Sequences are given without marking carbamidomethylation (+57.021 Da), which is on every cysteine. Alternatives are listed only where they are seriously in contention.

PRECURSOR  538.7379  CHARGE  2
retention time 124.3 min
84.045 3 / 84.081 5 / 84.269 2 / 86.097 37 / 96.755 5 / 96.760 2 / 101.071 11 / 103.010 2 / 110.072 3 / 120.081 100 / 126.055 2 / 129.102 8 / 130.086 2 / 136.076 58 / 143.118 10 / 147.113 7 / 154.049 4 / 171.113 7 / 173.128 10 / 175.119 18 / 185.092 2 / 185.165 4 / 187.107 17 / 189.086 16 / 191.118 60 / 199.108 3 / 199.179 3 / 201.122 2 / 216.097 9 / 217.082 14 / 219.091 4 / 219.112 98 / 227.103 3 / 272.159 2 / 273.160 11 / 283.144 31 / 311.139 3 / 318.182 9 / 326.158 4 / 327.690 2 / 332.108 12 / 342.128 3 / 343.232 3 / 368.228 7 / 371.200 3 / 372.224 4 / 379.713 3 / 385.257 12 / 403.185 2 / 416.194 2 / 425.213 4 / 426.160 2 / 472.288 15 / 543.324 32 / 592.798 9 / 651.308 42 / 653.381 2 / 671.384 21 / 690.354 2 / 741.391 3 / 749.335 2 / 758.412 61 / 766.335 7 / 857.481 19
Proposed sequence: YFDPESYR
Match confidence: 80%
Precursor neutral mass: 1075.461 Da
Interpreted peaks: 84.05 = E-H2O immonium, 120.08 = F immonium, 136.08 = Y immonium, 175.12 = y(1), 283.14 = a(2), 311.14 = b(2), 326.16 = y(5)^2, 342.13 = DPE internal, 425.21 = y(3), 426.16 = b(3), 651.31 = y(5), 766.34 = y(6)
Probably mixed in: FAVSQASPIR (2+), giving 219.11 = b(2), 318.18 = b(3), 385.26 = y(3), 472.29 = y(4), 543.32 = y(5), 671.38 = y(6), 758.41 = y(7), 857.48 = y(8)

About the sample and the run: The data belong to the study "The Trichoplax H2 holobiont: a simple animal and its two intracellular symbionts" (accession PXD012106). Derived from Trichoplax sp. H2. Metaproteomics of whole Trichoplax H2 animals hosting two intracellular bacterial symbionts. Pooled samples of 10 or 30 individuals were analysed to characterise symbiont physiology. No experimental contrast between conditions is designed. Conditions of this sample: material: whole animals. Protease for the digest: trypsin. The instrument was Q Exactive, and the fragmentation method was HCD.